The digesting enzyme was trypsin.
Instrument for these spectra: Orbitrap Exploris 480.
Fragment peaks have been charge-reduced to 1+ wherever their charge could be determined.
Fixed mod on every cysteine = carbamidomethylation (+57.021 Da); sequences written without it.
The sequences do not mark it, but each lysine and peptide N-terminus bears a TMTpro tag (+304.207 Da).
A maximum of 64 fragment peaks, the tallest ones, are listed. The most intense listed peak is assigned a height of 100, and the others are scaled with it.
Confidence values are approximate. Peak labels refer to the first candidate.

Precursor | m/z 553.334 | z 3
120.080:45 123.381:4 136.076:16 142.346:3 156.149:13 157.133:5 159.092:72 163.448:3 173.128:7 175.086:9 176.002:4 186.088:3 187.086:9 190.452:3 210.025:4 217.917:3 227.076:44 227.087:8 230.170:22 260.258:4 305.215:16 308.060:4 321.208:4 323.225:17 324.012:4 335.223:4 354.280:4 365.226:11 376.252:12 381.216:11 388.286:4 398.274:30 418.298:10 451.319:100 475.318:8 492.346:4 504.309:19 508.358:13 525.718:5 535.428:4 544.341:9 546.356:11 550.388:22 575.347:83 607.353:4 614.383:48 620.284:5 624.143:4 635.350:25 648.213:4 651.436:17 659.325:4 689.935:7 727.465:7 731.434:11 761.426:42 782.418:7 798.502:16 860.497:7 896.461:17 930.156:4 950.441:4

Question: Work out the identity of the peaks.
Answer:
451.32: y1
614.38: y2
727.47: y3
798.50: y4
376.25: b1
504.31: b2
575.35: b3
761.43: b4
860.50: b5
136.08: immonium Y
159.09: immonium W
305.22: tag ion

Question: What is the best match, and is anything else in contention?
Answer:
  AQAWVALYK (very strong)

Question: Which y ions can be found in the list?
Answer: y1, y2, y3 and y4.

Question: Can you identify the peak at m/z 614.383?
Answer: The peak at m/z 614.383 is the ion y2, which here means the last 2 residues (YK), charge 1+.